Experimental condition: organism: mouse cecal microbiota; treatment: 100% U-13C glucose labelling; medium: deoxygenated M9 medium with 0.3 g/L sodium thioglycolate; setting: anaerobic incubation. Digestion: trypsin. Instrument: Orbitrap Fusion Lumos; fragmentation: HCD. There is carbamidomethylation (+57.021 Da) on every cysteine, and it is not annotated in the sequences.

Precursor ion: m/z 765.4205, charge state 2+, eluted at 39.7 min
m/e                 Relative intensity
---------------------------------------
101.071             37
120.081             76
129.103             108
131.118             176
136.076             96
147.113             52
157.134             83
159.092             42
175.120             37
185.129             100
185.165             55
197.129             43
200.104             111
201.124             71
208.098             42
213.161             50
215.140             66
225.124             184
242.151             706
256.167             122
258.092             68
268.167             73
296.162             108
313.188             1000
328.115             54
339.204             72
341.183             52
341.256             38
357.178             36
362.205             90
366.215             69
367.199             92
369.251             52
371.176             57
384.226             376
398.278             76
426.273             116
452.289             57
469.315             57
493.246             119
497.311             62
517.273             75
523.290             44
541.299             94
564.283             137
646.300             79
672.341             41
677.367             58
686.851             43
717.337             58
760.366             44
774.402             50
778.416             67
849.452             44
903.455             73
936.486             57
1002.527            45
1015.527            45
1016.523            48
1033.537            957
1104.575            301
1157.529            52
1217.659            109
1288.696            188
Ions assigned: {"147.113": "y1", "362.205": "y3", "493.246": "y4", "564.283": "y5", "677.367": "y6", "778.416": "y7", "849.452": "y8", "936.486": "y9", "1033.537": "y10", "517.273": "y10++", "1104.575": "y11", "1217.659": "y12", "1288.696": "y13", "242.151": "b2", "313.188": "b3", "426.273": "b4", "497.311": "b5", "129.103": "y1-H2O", "1015.527": "y10-H2O", "225.124": "b2-NH3", "296.162": "b3-NH3", "398.278": "a4", "469.315": "a5", "157.134": "internal AL-CO", "185.129": "internal AL", "197.129": "internal TL-H2O", "200.104": "internal QA", "215.140": "internal TL", "256.167": "internal ALA", "357.178": "internal PSAT", "384.226": "internal QALA", "541.299": "internal PSATLA", "101.071": "imm Q", "1016.523": "y10-H2O M+1"}
Best candidate: IQALAPSATLAMSQK
Confidence: very high
Modified residues: none
Formula: C66H116N18O21S
Calculated monoisotopic mass: 1528.8283 Da
Precursor error: -1.2 ppm
Bonds covered: 12 of 14
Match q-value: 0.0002
Observed mass: 1528.826 Da
Stretches of unproven order: I1-Q2, S13-Q14